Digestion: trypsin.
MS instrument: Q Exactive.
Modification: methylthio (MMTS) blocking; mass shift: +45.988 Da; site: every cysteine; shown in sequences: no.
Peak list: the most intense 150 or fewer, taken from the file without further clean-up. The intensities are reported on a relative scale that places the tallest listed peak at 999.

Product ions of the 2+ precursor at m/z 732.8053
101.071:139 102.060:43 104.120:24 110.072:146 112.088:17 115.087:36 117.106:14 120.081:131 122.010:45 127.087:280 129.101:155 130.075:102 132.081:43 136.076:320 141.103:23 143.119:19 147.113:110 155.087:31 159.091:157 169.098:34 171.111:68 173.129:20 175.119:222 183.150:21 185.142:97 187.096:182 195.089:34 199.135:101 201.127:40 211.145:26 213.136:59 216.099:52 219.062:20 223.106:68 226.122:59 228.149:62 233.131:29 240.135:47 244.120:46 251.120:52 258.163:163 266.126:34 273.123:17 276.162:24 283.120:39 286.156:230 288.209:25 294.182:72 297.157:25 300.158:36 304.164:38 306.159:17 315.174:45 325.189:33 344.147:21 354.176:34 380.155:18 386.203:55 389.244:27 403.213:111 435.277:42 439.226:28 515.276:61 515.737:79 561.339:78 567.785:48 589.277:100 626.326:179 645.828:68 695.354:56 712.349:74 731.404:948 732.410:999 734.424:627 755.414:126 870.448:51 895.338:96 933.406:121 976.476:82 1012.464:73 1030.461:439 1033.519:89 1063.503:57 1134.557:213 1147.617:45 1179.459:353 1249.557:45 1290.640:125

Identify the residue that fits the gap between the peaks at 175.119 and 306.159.
That is a gap of 131.040, so it matches methionine (M) (residue mass 131.040).

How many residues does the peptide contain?
Residue count: 12.

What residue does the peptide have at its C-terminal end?
The residue is arginine (R).

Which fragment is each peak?
112.088  imm R-17
159.091  imm W
175.119  y1
258.163  a2
286.156  b2
306.159  y2
403.213  y3
515.737  y9^2
589.277  y5
933.406  y8
1030.461  y9
1179.459  y10

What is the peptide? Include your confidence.
VWCPTNEGEPMR
Conf.: secure

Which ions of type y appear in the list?
y1, y2, y3, y5, y8, y9 and y10.

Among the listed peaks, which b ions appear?
b2.